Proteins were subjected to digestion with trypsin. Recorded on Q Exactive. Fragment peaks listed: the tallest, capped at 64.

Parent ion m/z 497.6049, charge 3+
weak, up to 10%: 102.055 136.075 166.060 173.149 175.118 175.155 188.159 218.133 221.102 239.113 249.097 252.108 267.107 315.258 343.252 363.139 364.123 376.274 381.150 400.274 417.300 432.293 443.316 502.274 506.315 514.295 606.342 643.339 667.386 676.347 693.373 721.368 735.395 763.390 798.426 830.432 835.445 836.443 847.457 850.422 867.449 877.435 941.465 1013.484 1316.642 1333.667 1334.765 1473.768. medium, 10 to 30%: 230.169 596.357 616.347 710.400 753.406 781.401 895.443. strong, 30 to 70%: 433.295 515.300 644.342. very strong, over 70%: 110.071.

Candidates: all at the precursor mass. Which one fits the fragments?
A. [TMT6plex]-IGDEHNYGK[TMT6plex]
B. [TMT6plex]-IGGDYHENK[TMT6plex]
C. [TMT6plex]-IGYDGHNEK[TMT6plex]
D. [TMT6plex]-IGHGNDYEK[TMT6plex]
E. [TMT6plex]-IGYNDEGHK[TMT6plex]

The answer is [TMT6plex]-IGDEHNYGK[TMT6plex], option A. For the b and y ions, the match counts are 11 for A, 4 for B, 4 for C, 3 for D and 3 for E.

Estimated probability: 99%
Ions assigned: Imm-E = 102.055; Imm-H = 110.071; Imm-Y = 136.075; tag ion = 230.169; int EH-CO = 239.113; int EH-H2O = 249.097; int HN = 252.108; int EH = 267.107; a1 = 315.258; b1 = 343.252; int EHN-H2O = 363.139; y1 = 376.274; int EHN = 381.150; b2 = 400.274; y2 = 433.295; b3 = 515.300; y3 = 596.357; a4 = 616.347; b4 = 644.342; y4-NH3 = 693.373; y4 = 710.400; a5 = 753.406; b5-H2O = 763.390; b5 = 781.401; y5-NH3 = 830.432; y5 = 847.457; a6 = 867.449; b6-H2O = 877.435; b6 = 895.443